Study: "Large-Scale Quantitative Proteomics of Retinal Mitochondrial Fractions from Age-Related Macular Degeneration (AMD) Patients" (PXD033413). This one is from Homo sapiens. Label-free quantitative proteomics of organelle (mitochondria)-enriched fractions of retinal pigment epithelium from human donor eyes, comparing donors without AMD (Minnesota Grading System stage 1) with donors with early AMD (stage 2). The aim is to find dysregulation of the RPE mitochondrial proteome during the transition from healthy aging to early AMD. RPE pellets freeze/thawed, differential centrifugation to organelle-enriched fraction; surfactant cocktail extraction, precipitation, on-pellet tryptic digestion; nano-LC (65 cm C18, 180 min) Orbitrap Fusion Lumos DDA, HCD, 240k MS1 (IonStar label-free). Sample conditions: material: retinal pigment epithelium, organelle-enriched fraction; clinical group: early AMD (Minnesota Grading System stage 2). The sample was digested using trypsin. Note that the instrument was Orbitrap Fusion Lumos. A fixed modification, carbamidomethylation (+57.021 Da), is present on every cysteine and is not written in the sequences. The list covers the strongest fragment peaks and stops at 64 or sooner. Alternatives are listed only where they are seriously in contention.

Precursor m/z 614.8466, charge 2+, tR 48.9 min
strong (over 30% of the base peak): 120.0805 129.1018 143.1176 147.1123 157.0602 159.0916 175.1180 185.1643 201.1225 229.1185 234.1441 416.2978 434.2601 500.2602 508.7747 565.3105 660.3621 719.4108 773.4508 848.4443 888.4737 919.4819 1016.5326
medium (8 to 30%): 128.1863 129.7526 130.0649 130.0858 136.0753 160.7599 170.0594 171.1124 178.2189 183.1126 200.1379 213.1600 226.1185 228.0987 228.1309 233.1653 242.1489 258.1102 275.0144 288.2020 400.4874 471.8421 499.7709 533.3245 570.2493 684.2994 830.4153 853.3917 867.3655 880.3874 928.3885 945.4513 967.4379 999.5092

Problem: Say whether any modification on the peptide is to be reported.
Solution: No reportable modification.

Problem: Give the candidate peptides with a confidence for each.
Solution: {"VLQDLEDKIR": "very strong"}

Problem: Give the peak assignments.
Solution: y1 (175.1180), a2 (185.1643), b2 (213.1600), y2 (288.2020), y3 (416.2978), y8-H2O^2 (499.7709), y8-NH3^2 (500.2602), y8^2 (508.7747), y9^2 (565.3105), y5 (660.3621), y6 (773.4508), y7 (888.4737), y8-NH3 (999.5092), y8 (1016.5326)

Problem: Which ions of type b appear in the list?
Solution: b2.

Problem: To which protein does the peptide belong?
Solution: Pleckstrin homology domain-containing family A member 7 (PLEKHA7, Q6IQ23), residues 704 to 713.

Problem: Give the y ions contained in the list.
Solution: y1, y2, y3, y5, y6, y7, y8 and y9.

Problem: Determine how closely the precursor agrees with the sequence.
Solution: The calculated m/z is 614.8484, so the error is -3.0 ppm.